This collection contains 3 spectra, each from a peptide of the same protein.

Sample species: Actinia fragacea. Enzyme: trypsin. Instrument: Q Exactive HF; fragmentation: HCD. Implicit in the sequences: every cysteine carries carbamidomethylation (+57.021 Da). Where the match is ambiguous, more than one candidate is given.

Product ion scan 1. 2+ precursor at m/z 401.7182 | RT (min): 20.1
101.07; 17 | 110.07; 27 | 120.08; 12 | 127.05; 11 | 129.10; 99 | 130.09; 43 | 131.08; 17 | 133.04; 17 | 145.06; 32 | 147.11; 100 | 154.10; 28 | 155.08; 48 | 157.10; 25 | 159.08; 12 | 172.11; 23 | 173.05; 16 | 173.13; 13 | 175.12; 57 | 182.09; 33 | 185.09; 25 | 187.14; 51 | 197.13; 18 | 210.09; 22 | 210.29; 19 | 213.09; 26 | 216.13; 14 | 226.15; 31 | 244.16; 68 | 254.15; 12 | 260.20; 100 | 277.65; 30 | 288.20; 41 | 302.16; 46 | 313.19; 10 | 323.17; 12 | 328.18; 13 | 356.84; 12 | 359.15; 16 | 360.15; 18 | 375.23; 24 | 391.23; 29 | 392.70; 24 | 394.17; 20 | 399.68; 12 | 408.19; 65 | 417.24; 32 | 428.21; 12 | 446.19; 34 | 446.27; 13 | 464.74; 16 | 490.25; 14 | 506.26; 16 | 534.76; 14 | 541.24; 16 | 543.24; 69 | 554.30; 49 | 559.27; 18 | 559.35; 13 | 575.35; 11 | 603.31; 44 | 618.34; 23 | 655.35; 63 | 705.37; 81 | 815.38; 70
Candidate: PSKDDIK
P(correct): 0.99
Peak assignments: 129.10 = y1-H2O; 130.09 = y1-NH3; 147.11 = y1; 157.10 = a2; 185.09 = b2; 260.20 = y2; 313.19 = b3; 359.15 = internal-KDD; 428.21 = b4; 446.19 = internal-SKDD; 490.25 = y4; 543.24 = b5; 618.34 = y5; 705.37 = y6

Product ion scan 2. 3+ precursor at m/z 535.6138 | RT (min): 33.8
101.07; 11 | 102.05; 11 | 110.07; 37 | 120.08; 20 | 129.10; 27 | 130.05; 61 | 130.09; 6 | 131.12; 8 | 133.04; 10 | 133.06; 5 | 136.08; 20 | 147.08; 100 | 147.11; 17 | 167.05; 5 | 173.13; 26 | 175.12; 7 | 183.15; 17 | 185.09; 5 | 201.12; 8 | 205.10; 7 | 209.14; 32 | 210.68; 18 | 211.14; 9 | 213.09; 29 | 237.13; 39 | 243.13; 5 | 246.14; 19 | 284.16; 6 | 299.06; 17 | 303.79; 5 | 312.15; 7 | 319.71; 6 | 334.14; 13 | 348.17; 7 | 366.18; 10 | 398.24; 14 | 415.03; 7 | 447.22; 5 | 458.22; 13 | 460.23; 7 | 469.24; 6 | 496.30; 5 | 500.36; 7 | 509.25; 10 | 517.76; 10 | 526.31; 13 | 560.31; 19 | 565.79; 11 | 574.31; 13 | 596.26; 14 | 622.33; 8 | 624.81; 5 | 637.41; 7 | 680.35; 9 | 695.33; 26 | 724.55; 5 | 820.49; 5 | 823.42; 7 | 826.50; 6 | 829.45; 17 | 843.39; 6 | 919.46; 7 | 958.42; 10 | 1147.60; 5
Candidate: HVETEVKNPLPDVQ
P(correct): 0.99
Peak assignments: 101.07 = immonium Q; 102.05 = immonium E; 110.07 = immonium H; 130.05 = y1-NH3; 147.08 = y1; 183.15 = internal-PL-CO; 185.09 = internal-PD-CO; 209.14 = a2; 211.14 = internal-PL; 213.09 = internal-PD; 237.13 = b2; 246.14 = y2; 312.15 = internal-PDV; 366.18 = b3; 458.22 = y4; 460.23 = b8-H2O(2+); 469.24 = b8(2+); 509.25 = b9-NH3(2+); 517.76 = b9(2+); 565.79 = b10-NH3(2+); 574.31 = b10(2+); 596.26 = b5; 680.35 = b12(2+); 695.33 = b6; 823.42 = b7; 919.46 = b8-H2O; 1147.60 = b10

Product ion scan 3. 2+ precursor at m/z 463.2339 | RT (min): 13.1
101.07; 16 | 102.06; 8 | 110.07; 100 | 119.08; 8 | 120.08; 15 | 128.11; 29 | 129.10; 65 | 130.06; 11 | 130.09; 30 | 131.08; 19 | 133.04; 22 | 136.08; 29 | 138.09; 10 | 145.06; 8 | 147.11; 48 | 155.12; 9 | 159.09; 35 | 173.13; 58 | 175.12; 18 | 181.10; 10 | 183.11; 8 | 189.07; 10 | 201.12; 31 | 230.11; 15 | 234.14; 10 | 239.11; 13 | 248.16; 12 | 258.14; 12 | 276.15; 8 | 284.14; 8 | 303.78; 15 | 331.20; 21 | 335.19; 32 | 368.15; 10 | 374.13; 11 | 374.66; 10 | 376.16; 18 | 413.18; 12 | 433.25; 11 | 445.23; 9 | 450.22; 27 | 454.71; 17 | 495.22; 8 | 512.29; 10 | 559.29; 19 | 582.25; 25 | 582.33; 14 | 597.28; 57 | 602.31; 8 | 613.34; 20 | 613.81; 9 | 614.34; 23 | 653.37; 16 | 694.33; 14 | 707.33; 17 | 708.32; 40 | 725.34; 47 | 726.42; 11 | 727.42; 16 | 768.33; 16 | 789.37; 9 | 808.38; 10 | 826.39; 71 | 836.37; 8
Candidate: VTQFDSTK
P(correct): 0.99
Peak assignments: 101.07 = immonium Q; 120.08 = immonium F; 129.10 = y1-H2O; 130.09 = y1-NH3; 147.11 = y1; 173.13 = a2; 183.11 = b2-H2O; 201.12 = b2; 248.16 = y2; 335.19 = y3; 450.22 = y4; 597.28 = y5; 707.33 = y6-H2O; 708.32 = y6-NH3; 725.34 = y6; 808.38 = y7-H2O; 826.39 = y7

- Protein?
  Microtubule-associated protein futsch-like (LOC116298974, A0A6P8ICI1, Actinia tenebrosa).

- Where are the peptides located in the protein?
  HVETEVKNPLPDVQ (98-111), VTQFDSTK (128-135), PSKDDIK (300-306).

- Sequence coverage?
  They cover 8% of the protein, 29 of its 348 residues.